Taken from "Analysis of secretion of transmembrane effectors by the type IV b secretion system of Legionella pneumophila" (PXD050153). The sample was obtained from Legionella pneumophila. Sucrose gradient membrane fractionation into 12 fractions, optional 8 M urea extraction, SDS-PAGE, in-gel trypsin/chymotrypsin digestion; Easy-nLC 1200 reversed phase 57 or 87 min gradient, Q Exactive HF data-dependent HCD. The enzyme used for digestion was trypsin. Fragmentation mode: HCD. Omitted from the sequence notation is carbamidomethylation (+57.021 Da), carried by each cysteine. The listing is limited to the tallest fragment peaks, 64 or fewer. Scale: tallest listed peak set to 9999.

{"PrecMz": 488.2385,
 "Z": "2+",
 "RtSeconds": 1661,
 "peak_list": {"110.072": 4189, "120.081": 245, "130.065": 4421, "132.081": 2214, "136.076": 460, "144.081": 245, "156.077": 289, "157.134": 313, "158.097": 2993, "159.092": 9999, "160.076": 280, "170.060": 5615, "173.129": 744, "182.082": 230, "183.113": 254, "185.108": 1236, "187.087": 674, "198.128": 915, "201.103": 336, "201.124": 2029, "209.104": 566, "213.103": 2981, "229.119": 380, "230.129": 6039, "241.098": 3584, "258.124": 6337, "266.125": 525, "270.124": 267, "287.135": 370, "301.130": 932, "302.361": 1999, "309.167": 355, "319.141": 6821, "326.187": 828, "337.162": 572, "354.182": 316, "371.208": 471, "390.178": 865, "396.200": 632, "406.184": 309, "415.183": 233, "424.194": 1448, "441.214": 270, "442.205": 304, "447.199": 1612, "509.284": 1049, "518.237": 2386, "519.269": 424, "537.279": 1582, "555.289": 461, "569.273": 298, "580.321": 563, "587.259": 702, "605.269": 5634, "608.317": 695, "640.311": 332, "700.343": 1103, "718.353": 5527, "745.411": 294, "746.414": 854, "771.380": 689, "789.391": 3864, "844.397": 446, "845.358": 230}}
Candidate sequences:
#1 WALSAGAHY 99%
Mods: none; Chemical formula: C46H62N12O12; Matched intensity: 61%; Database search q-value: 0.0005; Cleavage: one end was not made by the enzyme; Order taken from the database: none
Explained peaks: 110.072 [imm(H)] | 136.076 [imm(Y)] | 159.092 [imm(W)] | 173.129 [int(LS-CO)] | 182.082 [y1] | 183.113 [int(LS-H2O)] | 201.124 [int(LS)] | 209.104 [int(AH)] | 230.129 [a2] | 258.124 [b2] | 266.125 [int(GAH)] | 287.135 [int(SAGA)] | 301.130 [y2-H2O] | 319.141 [y2] | 337.162 [int(AGAH)] | 371.208 [b3] | 390.178 [y3] | 447.199 [y4] | 518.237 [y5] | 587.259 [y6-H2O] | 605.269 [y6] | 700.343 [y7-H2O] | 718.353 [y7] | 771.380 [y8-H2O] | 789.391 [y8]